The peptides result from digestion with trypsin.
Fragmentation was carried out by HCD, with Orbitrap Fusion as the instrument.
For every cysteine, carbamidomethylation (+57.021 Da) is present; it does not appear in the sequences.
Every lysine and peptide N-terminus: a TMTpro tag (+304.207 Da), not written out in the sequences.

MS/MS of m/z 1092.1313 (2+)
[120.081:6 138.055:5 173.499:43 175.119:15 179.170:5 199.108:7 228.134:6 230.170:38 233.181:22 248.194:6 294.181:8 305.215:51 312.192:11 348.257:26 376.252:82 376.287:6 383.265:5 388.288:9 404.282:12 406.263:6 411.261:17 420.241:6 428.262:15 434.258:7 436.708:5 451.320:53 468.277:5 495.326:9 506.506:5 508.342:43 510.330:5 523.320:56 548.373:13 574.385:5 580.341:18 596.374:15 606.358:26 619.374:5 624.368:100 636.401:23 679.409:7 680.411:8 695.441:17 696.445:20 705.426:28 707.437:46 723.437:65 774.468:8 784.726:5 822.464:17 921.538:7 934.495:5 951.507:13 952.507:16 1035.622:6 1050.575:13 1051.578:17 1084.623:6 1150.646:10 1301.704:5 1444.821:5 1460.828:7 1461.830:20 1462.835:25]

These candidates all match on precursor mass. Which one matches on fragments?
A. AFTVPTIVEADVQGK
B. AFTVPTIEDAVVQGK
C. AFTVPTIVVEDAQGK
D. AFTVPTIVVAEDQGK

Choose C, AFTVPTIVVEDAQGK. b and y ions matched to peaks: 10 for A, 9 for B, 13 for C and 11 for D.

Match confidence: very high, 99%
Matched peaks: 624.368 b3+ | 376.252 b1+ | 723.437 b4+ | 523.320 b2+ | 451.320 y1+ | 305.215 whole tag | 707.437 y4+ | 508.342 y2+ | 705.426 b4-H2O+ | 606.358 b3-H2O+ | 348.257 a1+ | 636.401 y3+ | 411.261 internal VPTI | 695.441 a4+ | 822.464 y5+ | 596.374 a3+ | 951.507 y6+ | 1050.575 y7+ | 312.192 internal PTI | 495.326 a2+ | 294.181 internal PTI-H2O | 921.538 b6+ | 199.108 internal PT | 1460.828 y11+ | 120.081 F immonium | 619.374 y3-NH3+ | 510.330 internal PTIVV